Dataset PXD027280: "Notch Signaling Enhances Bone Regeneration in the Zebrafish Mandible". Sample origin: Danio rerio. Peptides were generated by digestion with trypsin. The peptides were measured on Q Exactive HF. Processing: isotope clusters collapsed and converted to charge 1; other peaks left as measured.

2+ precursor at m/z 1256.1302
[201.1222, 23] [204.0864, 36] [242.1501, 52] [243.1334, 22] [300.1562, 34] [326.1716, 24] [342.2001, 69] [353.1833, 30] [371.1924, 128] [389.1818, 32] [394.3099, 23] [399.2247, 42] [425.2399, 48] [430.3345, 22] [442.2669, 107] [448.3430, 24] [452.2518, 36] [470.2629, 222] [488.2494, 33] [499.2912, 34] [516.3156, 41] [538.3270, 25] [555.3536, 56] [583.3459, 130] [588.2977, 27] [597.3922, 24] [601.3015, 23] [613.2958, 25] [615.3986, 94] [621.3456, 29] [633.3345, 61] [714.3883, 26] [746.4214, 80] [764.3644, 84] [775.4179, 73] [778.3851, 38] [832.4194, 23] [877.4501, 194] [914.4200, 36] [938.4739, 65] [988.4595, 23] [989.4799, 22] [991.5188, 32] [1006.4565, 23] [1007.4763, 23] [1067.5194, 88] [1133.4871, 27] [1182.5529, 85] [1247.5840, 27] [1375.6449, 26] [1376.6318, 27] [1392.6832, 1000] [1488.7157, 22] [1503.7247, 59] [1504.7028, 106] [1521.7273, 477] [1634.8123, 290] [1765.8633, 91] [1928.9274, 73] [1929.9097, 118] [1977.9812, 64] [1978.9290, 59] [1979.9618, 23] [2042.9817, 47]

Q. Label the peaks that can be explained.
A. y4 (516.32); y6 (775.42); y7 (938.47); y8 (1067.52); y9 (1182.55); y11 (1392.68); y12 (1521.73); y13 (1634.81); y14 (1765.86); y15 (1928.93); b3 (242.15); b4 (371.19); b5 (470.26); b6 (583.35); b8 (877.45); y4-NH3 (499.29); y11-NH3 (1375.64); y12-H2O (1503.72); y12-NH3 (1504.70); b4-H2O (353.18); b5-H2O (452.25); a5 (442.27); a6 (555.35); int(LE) (243.13); int(GLE) (300.16); int(PID) (326.17); int(LEV) (342.20); int(GLEV) (399.22)

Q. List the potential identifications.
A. AGLEVIYMIEPIDEYC[Carbamidomethyl]VQQLK (99%)

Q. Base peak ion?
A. Identity of m/z 1392.6832: y11 - the last 11 residues (PIDEYCVQQLK), charge 1+.

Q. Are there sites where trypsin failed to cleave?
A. There are none.

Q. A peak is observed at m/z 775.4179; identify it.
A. m/z 775.4179, ion y6, the last 6 residues (CVQQLK), charge 1+.

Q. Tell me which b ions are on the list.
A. b3, b4, b5, b6 and b8.